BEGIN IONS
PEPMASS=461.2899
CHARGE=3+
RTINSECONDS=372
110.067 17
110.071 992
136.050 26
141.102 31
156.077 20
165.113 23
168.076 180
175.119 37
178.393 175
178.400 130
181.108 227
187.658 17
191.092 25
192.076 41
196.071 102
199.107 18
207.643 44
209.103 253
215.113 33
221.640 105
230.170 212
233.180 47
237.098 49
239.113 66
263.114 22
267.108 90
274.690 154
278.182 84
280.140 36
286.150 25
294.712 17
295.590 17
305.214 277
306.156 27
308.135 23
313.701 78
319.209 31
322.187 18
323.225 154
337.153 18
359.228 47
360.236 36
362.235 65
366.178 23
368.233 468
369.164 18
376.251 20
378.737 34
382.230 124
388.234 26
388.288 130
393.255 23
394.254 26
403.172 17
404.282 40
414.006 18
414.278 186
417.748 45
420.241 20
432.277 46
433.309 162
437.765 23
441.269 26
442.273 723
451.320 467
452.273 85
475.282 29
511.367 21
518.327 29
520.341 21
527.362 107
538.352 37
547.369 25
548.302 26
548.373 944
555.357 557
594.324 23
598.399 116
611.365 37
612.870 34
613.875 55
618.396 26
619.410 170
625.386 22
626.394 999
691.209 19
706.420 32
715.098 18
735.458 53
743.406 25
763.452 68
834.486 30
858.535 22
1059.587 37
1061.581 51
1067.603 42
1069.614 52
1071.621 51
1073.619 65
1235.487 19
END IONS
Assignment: [TMTpro]-HLAHAPK[TMTpro]
Confidence in the match: 98%
Precursor error: -0.6 ppm
Share of listed intensity explained: 66%
Bond coverage: 6 of 6
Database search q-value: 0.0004
From protein: Uncharacterized protein YJL133C-A (YJL133C-A, Q3E7A3)
Position in protein: 67-73
Precursor neutral mass: 1380.848 Da
Peak annotations: b3 626.39, Imm-H 110.07, y2 548.37, b1 442.27, b2 555.36, y1 451.32, cleaved tag 305.21, int AH 209.10, int AH-CO 181.11, a1 414.28, y3 619.41, y1-H2O 433.31, y2++ 274.69, b4++ 382.23, a3 598.40, a2 527.36, b1++ 221.64, b2++ 278.18, b3++ 313.70, b4 763.45, a4 735.46, b5++ 417.75, int AHA 280.14, y4++ 378.74, b5 834.49, int HAP 306.16, int LAH 322.19

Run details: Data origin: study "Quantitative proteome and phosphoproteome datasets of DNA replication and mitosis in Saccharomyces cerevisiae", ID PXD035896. Material from Saccharomyces cerevisiae was analysed. Conditions of this sample: strain: W303; material: cells; genotype: wild type; medium: YEPD (yeast extract, peptone, glucose); method: TMT isobaric labelling. Proteins were proteolysed with trypsin. Fragmentation by HCD.